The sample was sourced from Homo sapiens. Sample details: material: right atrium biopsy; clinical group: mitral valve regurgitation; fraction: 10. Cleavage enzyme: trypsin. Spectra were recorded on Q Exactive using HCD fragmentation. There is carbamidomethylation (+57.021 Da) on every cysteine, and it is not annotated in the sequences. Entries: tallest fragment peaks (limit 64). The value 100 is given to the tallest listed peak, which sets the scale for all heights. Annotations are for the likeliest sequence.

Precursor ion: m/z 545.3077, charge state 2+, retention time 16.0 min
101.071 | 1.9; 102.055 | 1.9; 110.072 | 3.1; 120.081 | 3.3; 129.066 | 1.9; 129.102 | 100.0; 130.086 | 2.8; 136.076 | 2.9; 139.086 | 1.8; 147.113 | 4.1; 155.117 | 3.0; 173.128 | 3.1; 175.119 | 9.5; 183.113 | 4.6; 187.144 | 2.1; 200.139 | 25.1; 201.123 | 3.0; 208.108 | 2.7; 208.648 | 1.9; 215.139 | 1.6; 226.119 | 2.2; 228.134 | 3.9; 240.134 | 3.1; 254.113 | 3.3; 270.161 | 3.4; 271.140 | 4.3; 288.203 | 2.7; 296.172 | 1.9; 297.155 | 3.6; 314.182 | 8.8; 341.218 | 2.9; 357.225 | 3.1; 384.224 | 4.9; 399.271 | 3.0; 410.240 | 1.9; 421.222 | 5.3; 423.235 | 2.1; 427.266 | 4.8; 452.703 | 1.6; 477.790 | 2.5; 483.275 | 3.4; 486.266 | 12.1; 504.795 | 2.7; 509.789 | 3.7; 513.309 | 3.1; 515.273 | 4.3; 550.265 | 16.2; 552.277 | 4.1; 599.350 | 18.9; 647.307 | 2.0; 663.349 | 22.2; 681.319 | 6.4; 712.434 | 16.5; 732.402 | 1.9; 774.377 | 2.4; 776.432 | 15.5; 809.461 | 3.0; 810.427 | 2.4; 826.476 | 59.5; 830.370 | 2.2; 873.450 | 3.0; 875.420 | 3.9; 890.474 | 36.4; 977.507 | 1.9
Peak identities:
826.476  y7-CH4SO
890.474  y7
200.139  b2
663.349  y5
599.350  y5-CH4SO
712.434  y6-CH4SO
550.265  y4
776.432  y6
486.266  y4-CH4SO
175.119  y1
314.182  b3
421.222  y3
427.266  b4
183.113  b2-NH3
509.789  y8 2+
297.155  b3-NH3
513.309  parent-CH4SO 2+
357.225  y3-CH4SO
873.450  y7-NH3
399.271  a4
341.218  internal-NLI
477.790  y8-CH4SO 2+
410.240  b4-NH3
102.055  imm. E
296.172  b3-H2O
Leading candidate: AKNLIEVM(+15.99)R - 99%
Modifications: oxidation on M8; Mass error: -0.3 ppm; Matched intensity: 58%; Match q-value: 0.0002; Source protein: Sorting and assembly machinery component 50 homolog (SAMM50, Q9Y512); Protein positions: 73-81; Organism: Homo sapiens; Order not fixed by the main ion series: V7-M8